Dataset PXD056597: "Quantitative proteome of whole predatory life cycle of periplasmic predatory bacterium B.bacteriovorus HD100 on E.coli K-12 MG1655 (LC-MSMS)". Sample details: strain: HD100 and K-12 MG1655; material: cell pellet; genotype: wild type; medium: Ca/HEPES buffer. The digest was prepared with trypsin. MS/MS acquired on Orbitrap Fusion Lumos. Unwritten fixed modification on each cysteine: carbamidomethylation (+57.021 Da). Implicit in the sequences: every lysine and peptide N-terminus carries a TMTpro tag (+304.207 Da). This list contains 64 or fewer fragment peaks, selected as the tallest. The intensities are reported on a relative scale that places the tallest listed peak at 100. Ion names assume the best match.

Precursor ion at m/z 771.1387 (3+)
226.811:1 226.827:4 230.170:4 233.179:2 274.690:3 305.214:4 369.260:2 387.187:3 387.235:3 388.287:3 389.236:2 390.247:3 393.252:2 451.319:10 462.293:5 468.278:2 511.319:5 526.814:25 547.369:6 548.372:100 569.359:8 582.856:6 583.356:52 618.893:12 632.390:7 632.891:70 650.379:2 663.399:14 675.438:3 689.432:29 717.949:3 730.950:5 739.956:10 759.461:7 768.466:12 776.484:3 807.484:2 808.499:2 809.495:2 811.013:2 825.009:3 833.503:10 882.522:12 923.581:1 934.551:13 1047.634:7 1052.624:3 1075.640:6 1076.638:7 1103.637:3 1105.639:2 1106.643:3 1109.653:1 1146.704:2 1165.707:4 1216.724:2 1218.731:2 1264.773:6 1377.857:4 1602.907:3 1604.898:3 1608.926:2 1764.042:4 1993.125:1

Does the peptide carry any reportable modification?
Negative.

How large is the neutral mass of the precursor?
In daltons, 2310.394, from (m/z − 1.00728) × 3.

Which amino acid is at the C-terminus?
Lysine, K.

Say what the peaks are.
451.319: y1, 548.372: y2, 274.690: y2^2, 663.399: y3, 776.484: y4, 833.503: y5, 934.551: y6, 1047.634: y7, 1146.704: y8, 369.260: b1^2, 923.581: b3, 462.293: b3^2, 1052.624: b4, 526.814: b4^2, 1165.707: b5, 583.356: b5^2, 1264.773: b6, 632.891: b6^2, 1377.857: b7, 689.432: b7^2, 739.956: b8^2, 768.466: b9^2, 825.009: b10^2, 1764.042: b11, 882.522: b11^2, 759.461: y4-17, 730.950: b8-18^2, 387.187: internal TGID, 305.214: whole tag

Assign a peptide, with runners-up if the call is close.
{"KGEELVITGIDPK": 0.99}

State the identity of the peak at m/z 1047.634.
m/z 1047.634 is labelled y7, which refers to the last 7 residues (ITGIDPK), charge 1+.

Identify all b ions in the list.
b1, b3, b4, b5, b6, b7, b8, b9, b10 and b11.

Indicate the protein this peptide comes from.
Methyl-accepting chemotaxis protein (mcp, Q6MNZ1), residues 266 to 278.

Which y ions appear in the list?
y1, y2, y3, y4, y5, y6, y7 and y8.